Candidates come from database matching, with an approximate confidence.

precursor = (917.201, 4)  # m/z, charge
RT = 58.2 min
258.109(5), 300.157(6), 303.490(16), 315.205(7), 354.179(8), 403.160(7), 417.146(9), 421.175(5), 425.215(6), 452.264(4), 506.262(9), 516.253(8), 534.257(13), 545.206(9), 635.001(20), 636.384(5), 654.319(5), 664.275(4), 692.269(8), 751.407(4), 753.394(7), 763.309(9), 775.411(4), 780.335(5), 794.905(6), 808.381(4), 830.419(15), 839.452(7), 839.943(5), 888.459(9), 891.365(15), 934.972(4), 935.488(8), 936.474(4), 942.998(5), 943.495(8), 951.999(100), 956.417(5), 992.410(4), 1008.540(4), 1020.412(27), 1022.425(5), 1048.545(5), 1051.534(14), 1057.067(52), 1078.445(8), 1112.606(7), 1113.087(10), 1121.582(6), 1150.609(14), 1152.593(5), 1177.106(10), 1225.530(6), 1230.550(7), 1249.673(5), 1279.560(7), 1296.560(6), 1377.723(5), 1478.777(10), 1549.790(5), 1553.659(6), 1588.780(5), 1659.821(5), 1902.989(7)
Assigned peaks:
y3+	315.205
y4+	452.264
y6+	636.384
y7+	751.407
y9+	1051.534
y10+	1150.609
y11+	1249.673
y12+	1377.723
y13+	1478.777
y14++	775.411
y15++	839.452
y17+	1902.989
y17++	951.999
y17+++	635.001
y18++	1008.540
y19++	1057.067
y20++	1121.582
b3+	300.157
b5+	534.257
b10+	1078.445
b11+	1225.530
b12+	1296.560
b14+	1553.659
y17-H2O++	942.998
y17-NH3++	943.495
y19-NH3++	1048.545
y20-NH3++	1113.087
y21-NH3++	1177.106
b5-H2O+	516.253
a5+	506.262
int. QE	258.109
int. PQQ	354.179
int. PGM(ox)D	417.146
int. ADSF	421.175
int. PQQA	425.215
int. PGM(ox)DQ	545.206
int. PQQATQ	654.319
int. PGM(ox)DQF	692.269
Top hit: IADSFPGM(ox)DQFAQEPIPQQATQVVYHDLAHAPK, 0.98
Chemical formula: C164H245N43O51S
Monoisotopic mass: 3664.7620 Da
Explained intensity: 68%
Cleavages seen: 20 of 32
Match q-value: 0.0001
Protein: Protein transport protein Sec31A (Sec31, A0A0B4LEZ1)
Protein positions: 344-376
Taxon: Drosophila melanogaster
Measured neutral mass: 3664.775 Da

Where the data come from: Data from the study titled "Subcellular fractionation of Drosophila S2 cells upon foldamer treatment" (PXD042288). The sample was sourced from Drosophila melanogaster. Cells were separated with a subcellular protein fractionation kit with an adapted MNase step, then digested by iST with SP3. Peptides were run on nanoLC C18 with a 50-min gradient and DDA on a Q Exactive HF or Orbitrap Exploris 480. Sample conditions: material: cultured cells; medium: Schneider's Drosophila medium; time: 48 h. Proteins were cut into peptides with trypsin. The instrument in this experiment was Q Exactive HF; ions were fragmented by HCD.